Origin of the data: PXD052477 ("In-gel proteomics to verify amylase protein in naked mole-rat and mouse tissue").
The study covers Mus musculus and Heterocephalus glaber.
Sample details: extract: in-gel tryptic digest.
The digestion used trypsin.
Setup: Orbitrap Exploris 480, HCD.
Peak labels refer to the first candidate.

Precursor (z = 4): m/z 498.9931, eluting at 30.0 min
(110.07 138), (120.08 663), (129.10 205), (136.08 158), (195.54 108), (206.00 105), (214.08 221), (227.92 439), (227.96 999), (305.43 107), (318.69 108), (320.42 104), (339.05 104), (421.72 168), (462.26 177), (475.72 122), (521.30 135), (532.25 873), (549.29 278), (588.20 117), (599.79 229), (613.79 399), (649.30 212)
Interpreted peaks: {"462.26": "y4", "549.29": "y5 +S", "532.25": "b8^2+", "613.79": "b9^2+ +Y", "649.30": "b10^2+ +A", "129.10": "y1-H2O", "110.07": "immonium H", "120.08": "immonium F", "136.08": "immonium Y"}
Best match: IYRYQSHDYAFSSVEK (probable)
Modifications: none | Monoisotopic mass: 1991.9377 Da | Precursor error: +2.8 ppm | Cleavages seen: 5 of 15 | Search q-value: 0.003 | Residues whose order the peaks leave open: I1-D8, S13-K16